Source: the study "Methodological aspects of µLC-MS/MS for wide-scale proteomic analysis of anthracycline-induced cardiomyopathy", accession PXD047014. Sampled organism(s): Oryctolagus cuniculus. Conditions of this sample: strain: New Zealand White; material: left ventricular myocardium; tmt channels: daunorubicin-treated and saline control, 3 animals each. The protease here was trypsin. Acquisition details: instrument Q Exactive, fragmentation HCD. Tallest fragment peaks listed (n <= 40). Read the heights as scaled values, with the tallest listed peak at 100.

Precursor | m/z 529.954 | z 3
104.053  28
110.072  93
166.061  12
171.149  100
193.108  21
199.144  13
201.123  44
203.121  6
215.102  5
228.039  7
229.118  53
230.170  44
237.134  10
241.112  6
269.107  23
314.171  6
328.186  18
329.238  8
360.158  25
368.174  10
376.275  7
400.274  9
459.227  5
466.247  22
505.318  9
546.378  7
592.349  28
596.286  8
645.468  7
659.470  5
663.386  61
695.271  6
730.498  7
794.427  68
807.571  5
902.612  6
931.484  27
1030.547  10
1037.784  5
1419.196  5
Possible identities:
1. VVDLMVHMASK[TMT6plex]E	very high, 99%
Mods: a TMT 6/10/11-plex tag on K11
Formula: C66[13C]4H119N16[15N]O20S2
Matched intensity: 84%
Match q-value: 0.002
Ion assignments:
- a2, 171.149
- immonium H, 110.072
- b7, 794.427
- y4, 663.386
- DL internal, 229.118
- DL-CO internal, 201.123
- whole tag, 230.170
- y3, 592.349
- immonium M, 104.053
- y6, 931.484
- DLM internal, 360.158
- HM internal, 269.107
- y6++, 466.247
- VDL internal, 328.186
- b2, 199.144
- MVH internal, 368.174
- y7, 1030.547
- VH internal, 237.134
- y2, 505.318
- HM-CO internal, 241.112
- b3, 314.171
- VDLM internal, 459.227
- VD internal, 215.102